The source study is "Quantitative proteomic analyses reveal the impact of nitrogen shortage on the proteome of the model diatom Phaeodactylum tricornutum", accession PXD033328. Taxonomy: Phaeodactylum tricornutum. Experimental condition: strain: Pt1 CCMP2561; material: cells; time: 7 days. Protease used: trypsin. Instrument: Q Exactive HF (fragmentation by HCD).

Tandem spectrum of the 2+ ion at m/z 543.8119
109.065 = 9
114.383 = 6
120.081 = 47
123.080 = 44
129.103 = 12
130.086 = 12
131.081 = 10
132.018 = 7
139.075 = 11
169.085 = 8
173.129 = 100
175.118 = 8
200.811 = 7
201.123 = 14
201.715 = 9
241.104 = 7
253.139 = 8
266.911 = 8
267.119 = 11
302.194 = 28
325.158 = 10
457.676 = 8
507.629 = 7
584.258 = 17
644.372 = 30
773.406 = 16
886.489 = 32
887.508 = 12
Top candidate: SILEDLQLR - high, 99%
Theoretical neutral mass: 1085.6081 Da; Mass error: +1.1 ppm; Backbone bonds with an ion: 4 of 8; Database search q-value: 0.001; Species: Phaeodactylum tricornutum; Order not shown by the fragments: S1-I2, D5-L8
Peak identities:
173.13,a2
175.12,y1
201.12,b2
644.37,y5
773.41,y6
886.49,y7